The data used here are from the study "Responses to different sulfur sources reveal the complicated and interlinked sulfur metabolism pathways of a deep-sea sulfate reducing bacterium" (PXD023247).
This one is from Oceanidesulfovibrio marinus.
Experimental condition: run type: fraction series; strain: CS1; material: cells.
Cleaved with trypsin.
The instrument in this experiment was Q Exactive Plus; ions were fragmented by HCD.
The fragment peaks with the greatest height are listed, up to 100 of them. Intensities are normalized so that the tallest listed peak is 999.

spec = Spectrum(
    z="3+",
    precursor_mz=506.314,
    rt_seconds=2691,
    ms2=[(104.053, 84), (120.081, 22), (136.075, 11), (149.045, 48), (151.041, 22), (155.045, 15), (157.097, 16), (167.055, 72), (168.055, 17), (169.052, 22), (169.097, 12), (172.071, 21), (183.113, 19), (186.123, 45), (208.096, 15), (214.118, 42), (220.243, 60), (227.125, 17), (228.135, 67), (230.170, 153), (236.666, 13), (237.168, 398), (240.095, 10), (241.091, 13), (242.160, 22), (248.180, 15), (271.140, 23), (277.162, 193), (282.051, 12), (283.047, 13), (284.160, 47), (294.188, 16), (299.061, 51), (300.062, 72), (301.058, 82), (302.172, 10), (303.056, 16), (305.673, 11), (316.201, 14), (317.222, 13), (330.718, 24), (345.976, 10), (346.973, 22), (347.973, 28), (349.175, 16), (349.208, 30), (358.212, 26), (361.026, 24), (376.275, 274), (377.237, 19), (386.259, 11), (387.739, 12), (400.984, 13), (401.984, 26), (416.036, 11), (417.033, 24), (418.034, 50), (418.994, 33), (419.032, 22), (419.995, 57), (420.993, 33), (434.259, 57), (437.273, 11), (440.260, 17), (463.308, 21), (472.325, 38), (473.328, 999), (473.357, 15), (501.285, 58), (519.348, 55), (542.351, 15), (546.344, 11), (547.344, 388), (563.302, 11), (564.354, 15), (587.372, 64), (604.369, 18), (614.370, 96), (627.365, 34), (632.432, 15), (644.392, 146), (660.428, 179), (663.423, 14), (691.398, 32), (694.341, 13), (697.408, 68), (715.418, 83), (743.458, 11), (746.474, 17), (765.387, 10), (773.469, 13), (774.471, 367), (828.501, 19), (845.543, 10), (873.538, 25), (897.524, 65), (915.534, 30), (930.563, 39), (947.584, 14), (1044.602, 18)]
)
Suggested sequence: [TMT6plex]-FGIINVGNPK[TMT6plex]
Confidence in the match: secure
PTMs: a TMT 6/10/11-plex tag on the N-terminus and a TMT 6/10/11-plex tag on K10 | Formula: C65[13C]8H119N15[15N]2O17 | Monoisotopic mass: 1515.9179 Da | Explained intensity: 62% | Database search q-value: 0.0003 | Source protein: NADH-quinone oxidoreductase subunit NuoB (nuoB, A0A6M4X5I3) | Protein positions: 46-55
Ion assignments:
y2: 473.328
y2++: 237.168
b3: 547.344
b5: 774.471
y1: 376.275
b4: 660.428
tag ion: 230.170
y4: 644.392
internal IN: 228.135
y3: 587.372
b2: 434.259
a3: 519.348
internal NV-CO: 186.123
internal NV: 214.118
b7: 930.563
y4-NH3: 627.365
b6: 873.538
internal NVG: 271.140
Imm-F: 120.081
internal GN: 172.071
b1: 377.237
b8: 1044.602
a5: 746.474
y3++: 294.188
internal VG: 157.097
a4: 632.432
y5: 743.458
a6: 845.543
Looks chimeric with: [TMT6plex]-DGVLTLSMPK[TMT6plex] [z=3] - b3 501.285, y3 604.369, b4 614.370, y4 691.398, b5 715.418, b6 828.501, b7 915.534